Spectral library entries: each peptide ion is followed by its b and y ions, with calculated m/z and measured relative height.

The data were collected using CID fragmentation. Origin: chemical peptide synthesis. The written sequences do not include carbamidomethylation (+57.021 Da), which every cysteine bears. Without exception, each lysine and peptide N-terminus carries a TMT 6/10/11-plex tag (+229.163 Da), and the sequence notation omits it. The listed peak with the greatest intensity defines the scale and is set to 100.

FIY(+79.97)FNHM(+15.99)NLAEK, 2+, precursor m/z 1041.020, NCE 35
376.2757 100 y1
377.2386 21 b1
490.3227 20 b2
505.3183 19 y2
544.2920 17 y7^2
566.2650 4 b6^2
576.3555 17 y3
601.3135 2 y8^2
639.7827 3 b7^2
674.8477 9 y9^2
689.4395 19 y4
696.8041 1 b8^2
733.3524 28 b3
753.3461 5 b9^2
788.8647 5 b10^2
796.3625 11 y10^2
803.4824 30 y5
852.9045 20 y11^2
880.4208 20 b4
950.5178 45 y6
994.4637 69 b5
1087.5768 24 y7
1131.5226 41 b6
1201.6196 14 y8
1278.5580 22 b7
1348.6881 13 y9
1392.6010 12 b8
1505.6849 11 b9
1576.7220 19 b10
1591.7178 12 y10
1704.8018 12 y11
1705.7646 41 b11

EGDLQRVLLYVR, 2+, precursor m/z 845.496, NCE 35
359.2128 5 b1
437.2507 6 y3
459.7978 3 y7^2
464.7561 3 b6^2
514.2903 3 b7^2
531.2612 51 b3
550.3348 5 y4
570.8323 3 b8^2
580.3691 73 y9^2
627.3744 6 b9^2
637.8826 5 y10^2
644.3453 5 b4
663.4188 6 y5
666.3933 100 y11^2
708.9061 14 b10^2
758.4402 38 b11^2
762.4872 10 y6
772.4039 11 b5
918.5883 2 y7
928.5049 3 b6
1027.5734 2 b7
1046.6470 2 y8
1140.6575 3 b8
1159.7310 35 y9
1253.7415 5 b9
1331.7794 6 y11
1416.8048 5 b10
1515.8733 32 b11

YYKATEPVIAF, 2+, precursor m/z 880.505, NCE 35
393.2336 4 b1
543.3234 12 b5^2
546.3286 9 y5
556.2969 3 b2
607.8447 94 b6^2
656.3711 29 b7^2
684.3923 1 y10^2
705.9053 93 b8^2
762.4473 100 b9^2
776.4189 3 y7
797.9659 72 b10^2
913.5547 3 b3
984.5919 4 b4
1085.6395 6 b5
1204.7139 1 y9
1214.6821 35 b6
1367.7772 3 y10
1410.8033 4 b8

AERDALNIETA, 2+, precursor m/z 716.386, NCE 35
301.2073 1 b1
430.2499 3 b2
443.2532 2 b6^2
500.2747 18 b7^2
556.8167 15 b8^2
586.3510 1 b3
621.3380 100 b9^2
671.8618 42 b10^2
701.3780 13 b4
772.4151 2 b5
885.4991 4 b6
999.5421 7 b7
1002.5214 3 y9
1112.6261 6 b8
1131.5641 1 y10
1241.6687 6 b9

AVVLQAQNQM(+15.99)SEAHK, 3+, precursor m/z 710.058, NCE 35
257.1710 16 y2^2
292.6895 13 y3^2
301.2073 16 b1
357.2108 6 y4^2
376.2757 100 y1
400.2757 29 b2
474.2445 16 y6^2
499.3441 45 b3
513.3347 100 y2
538.2738 10 y7^2
584.3718 65 y3
595.2953 29 y8^2
612.4282 45 b4
659.3246 26 y9^2
694.8431 35 y10^2
713.4144 6 y4
740.4868 55 b5
758.8724 13 y11^2
800.4464 52 y5
811.5239 39 b6
815.4144 10 y12^2
864.9487 35 y13^2
876.9487 23 b14^2
914.4828 13 y14^2
939.5825 39 b7
947.4818 26 y6
1053.6254 23 b8
1075.5404 10 y7
1181.6840 16 b9
1189.5833 13 y8
1544.7941 3 b12
1615.8312 6 b13

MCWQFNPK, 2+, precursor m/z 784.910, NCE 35
361.2107 17 b1
376.2757 47 y1
431.7528 2 y5^2
473.3285 100 y2
521.2413 24 b2
524.7925 1 y6^2
587.3714 23 y3
604.8078 4 y7^2
707.3207 16 b3
734.4398 45 y4
835.3792 35 b4
862.4984 16 y5
982.4476 34 b5
1048.5778 18 y6
1096.4906 76 b6
1193.5433 7 b7
1208.6084 22 y7

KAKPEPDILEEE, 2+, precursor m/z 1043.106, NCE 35
587.4281 5 b1
658.4652 3 b2
669.9393 2 b6^2
727.4527 100 b7^2
783.9948 14 b8^2
840.5368 24 b9^2
844.3934 6 y7
905.0581 35 b10^2
969.5794 35 b11^2
1015.7231 16 b3
1070.4888 5 y9
1241.8185 14 b5
1427.7467 2 y10
1453.8982 2 b7
1498.7838 3 y11

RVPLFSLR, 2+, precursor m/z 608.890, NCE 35
175.1190 12 y1
288.2030 6 y2
348.2419 4 b4^2
375.2350 6 y3
386.2713 58 b1
421.7761 8 b5^2
465.2921 29 b6^2
485.3397 19 b2
521.8342 50 b7^2
522.3035 33 y4
582.3925 4 b3
635.3875 2 y5
695.4766 6 b4
732.4403 58 y6
831.5087 100 y7
842.5450 15 b5
929.5770 15 b6
1042.6610 77 b7